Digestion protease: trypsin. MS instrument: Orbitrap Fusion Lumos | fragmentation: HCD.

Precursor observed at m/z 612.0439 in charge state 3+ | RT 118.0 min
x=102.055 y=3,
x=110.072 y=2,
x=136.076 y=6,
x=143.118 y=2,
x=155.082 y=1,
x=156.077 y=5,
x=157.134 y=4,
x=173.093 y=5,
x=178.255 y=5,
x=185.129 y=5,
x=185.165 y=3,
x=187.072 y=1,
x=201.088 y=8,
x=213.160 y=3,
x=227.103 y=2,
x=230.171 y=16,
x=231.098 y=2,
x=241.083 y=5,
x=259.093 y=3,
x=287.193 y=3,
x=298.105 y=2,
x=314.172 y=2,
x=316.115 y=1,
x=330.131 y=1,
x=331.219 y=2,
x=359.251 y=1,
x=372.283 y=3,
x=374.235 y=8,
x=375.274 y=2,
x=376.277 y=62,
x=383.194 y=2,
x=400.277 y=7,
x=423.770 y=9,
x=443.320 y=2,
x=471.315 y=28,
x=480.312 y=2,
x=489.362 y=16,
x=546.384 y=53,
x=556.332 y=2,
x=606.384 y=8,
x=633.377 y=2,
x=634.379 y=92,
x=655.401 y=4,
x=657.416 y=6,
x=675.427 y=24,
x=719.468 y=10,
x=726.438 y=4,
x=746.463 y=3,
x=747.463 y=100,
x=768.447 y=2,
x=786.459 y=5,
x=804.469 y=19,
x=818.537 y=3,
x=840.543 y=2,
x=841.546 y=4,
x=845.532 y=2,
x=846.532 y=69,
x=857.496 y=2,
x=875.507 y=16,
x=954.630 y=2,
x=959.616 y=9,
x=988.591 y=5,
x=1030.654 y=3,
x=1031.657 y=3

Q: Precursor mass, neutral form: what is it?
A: Computed: 1833.110 Da. Method: (m/z − 1.00728) × 3.

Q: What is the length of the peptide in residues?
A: It contains 13 residues.

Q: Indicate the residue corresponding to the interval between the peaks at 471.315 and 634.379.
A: The match is tyrosine (Y): gap 163.064, residue mass 163.063.

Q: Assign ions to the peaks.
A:
376.277,y1
489.362,y2
546.384,y3
675.427,y4
804.469,y5
875.507,y6
988.591,y7
287.193,b1
400.277,b2
471.315,b3
634.379,b4
747.463,b5
846.532,b6
959.616,b7
1030.654,b8
359.251,y1-NH3
657.416,y4-H2O
786.459,y5-H2O
857.496,y6-H2O
372.283,a2
443.320,a3
606.384,a4
719.468,a5
818.537,a6
157.134,int LA-CO
173.093,int AE-CO
185.129,int LA
185.165,int IV-CO
187.072,int EG
201.088,int AE
213.160,int IV
231.098,int EE-CO
241.083,int EE-H2O
259.093,int EE
298.105,int EEG-H2O
314.172,int LAE
316.115,int EEG
330.131,int AEE
102.055,imm(E)
136.076,imm(Y)
230.171,cleaved tag
1031.657,b8 M+1

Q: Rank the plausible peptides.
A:
1. (+229.16)-GLAYIVLAEEGIK(+229.16) (99%)

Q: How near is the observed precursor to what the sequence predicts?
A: Calc. m/z 612.0412, error +4.4 ppm.

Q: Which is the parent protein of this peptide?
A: Aspartate--tRNA(Asp/Asn) ligase (aspS, B8FQR6), residues 353 to 365.

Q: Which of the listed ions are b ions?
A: b1, b2, b3, b4, b5, b6, b7 and b8.

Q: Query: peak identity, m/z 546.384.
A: At m/z 546.384: y3, corresponding to the last 3 residues (GIK), charge 1+.